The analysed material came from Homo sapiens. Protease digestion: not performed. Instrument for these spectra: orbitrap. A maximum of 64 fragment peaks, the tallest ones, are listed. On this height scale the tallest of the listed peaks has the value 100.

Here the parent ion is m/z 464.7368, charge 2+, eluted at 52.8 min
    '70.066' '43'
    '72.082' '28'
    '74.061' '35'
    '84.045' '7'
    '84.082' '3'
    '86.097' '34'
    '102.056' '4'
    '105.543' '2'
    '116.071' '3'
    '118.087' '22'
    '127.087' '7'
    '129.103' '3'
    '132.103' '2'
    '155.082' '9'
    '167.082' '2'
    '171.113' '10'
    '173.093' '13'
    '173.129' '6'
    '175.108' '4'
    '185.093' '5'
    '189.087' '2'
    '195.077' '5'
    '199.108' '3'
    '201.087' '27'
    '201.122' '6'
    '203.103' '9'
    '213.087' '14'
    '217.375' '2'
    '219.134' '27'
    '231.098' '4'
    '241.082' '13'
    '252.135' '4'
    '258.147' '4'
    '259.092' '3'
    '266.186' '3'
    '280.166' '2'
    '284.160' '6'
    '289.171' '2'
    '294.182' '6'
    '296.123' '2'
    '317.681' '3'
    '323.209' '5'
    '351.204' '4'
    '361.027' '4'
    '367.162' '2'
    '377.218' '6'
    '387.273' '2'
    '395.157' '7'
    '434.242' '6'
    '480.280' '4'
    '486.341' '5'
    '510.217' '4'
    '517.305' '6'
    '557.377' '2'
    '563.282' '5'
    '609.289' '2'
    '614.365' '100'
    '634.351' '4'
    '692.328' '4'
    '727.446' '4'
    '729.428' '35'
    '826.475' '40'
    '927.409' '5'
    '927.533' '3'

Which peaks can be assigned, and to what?
118.087 y(1), 219.134 y(2), 259.092 b(2), 510.217 b(5), 609.289 b(6), 201.122 y(2)-H2O, 241.082 b(2)-H2O, 395.157 b(4)-H2O, 692.328 b(7)-H2O, 102.056 a(1), 231.098 a(2), 252.135 GPP internal, 294.182 PPV internal, 351.204 GPPV internal, 70.066 Imm-P, 72.082 Imm-V, 74.061 Imm-T, 84.045 Imm-E-H2O

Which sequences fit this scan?
EEGPPVTTV [firm]

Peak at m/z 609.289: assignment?
Ion: b(6). m/z: 609.289. Corresponds to the first 6 residues (EEGPPV), charge 1+.